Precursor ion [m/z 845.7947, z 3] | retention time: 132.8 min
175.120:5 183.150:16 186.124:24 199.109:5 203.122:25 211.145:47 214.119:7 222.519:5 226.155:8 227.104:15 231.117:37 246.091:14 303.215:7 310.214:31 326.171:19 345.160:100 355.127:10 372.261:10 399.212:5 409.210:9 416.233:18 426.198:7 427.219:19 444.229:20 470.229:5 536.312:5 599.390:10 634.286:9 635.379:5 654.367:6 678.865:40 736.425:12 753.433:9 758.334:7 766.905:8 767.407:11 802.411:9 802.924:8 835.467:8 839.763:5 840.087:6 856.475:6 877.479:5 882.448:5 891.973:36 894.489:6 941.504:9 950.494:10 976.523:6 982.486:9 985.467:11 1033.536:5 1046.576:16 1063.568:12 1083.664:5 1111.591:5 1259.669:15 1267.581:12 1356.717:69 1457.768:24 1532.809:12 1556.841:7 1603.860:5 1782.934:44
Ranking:
#1 VMNVPIVPEVTPPDGLYDINPKK - probable
Elemental formula: C116H187N27O34S | Calculated monoisotopic mass: 2534.3454 Da | Explained intensity: 75% | Bond coverage: 12 of 22 | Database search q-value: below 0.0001 | Protein's organism: Staphylococcus aureus | Neutral mass: 2534.362 Da | Stretches of unproven order: V1-M2, P5-I6, P8-E9, P13-L16, Y17-D18, I19-N20, P21-K23
Fragment matches: 183.150 internal PI-CO | 186.124 internal NV-CO | 199.109 internal TP | 203.122 a2 | 211.145 internal PI | 214.119 internal NV | 226.155 internal PK | 227.104 internal PE | 231.117 b2 | 246.091 internal MN | 310.214 internal VPI | 326.171 internal VPE | 345.160 b3 | 372.261 y3 | 416.233 a4 | 427.219 internal PEVT | 444.229 b4 | 536.312 internal PIVPE | 599.390 y5 | 635.379 internal PIVPEV | 654.367 b6 | 678.865 y12++ | 753.433 b7 | 877.479 y7 | 891.973 y16++ | 941.504 y17++ | 1046.576 y19++ | 1259.669 y11 | 1356.717 y12 | 1457.768 y13 | 1556.841 y14 | 1782.934 y16

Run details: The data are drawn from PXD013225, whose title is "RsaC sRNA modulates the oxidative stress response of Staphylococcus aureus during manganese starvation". The sample was obtained from Staphylococcus aureus. Sample details: material: cytoplasmic proteins; method: label-free nanoLC-MS/MS. The protein sample was treated with trypsin for digestion.